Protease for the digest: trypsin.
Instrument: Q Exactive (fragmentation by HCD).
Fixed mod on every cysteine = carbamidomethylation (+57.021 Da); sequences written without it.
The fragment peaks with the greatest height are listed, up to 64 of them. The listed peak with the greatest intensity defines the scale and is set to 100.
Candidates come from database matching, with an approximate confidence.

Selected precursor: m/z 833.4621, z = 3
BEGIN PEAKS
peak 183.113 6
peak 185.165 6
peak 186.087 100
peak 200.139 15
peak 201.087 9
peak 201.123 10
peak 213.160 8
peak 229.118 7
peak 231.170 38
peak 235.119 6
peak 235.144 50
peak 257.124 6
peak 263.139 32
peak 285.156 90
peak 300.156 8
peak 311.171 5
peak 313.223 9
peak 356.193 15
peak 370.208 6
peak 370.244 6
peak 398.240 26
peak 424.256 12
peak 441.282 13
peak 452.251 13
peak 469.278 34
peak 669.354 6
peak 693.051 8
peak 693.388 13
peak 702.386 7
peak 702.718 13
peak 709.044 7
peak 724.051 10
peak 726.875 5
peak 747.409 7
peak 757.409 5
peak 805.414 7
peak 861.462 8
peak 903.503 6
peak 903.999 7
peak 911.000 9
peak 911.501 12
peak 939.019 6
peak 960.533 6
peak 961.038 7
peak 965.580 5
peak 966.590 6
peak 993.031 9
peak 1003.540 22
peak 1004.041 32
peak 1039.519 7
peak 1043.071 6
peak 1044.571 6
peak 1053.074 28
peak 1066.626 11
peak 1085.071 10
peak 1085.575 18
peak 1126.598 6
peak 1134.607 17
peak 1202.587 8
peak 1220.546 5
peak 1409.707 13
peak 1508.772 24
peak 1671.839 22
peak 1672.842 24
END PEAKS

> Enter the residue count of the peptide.
It contains 23 residues.

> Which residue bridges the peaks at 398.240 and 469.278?
Observed 71.038, residue mass 71.037, matched to alanine (A).

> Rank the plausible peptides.
GQVLAKPGTITPHTKFEAEVYVL - firm

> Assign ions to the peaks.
[(186.087, "b2"), (200.139, "internal AK"), (201.087, "internal EA"), (201.123, "internal EV-CO"), (213.160, "y2-H2O"), (229.118, "internal EV"), (231.170, "y2"), (235.119, "internal PH"), (235.144, "internal VY-CO"), (263.139, "internal VY"), (285.156, "b3"), (300.156, "internal AEV"), (313.223, "internal LAK"), (370.244, "a4"), (398.240, "b4"), (441.282, "a5"), (452.251, "b5-NH3"), (469.278, "b5"), (693.388, "y6"), (903.503, "b17^2"), (903.999, "b17^2 13C"), (939.019, "b18^2"), (965.580, "b10"), (966.590, "b10 13C"), (1003.540, "b19^2"), (1004.041, "b19^2 13C"), (1053.074, "b20^2"), (1066.626, "b11"), (1134.607, "b21^2")]

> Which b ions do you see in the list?
b2, b3, b4, b5, b10, b11, b17, b18, b19, b20 and b21.

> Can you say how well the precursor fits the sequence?
The computed m/z is 833.4600; the error is therefore +2.6 ppm.

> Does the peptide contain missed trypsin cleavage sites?
The peptide has 1, after K15.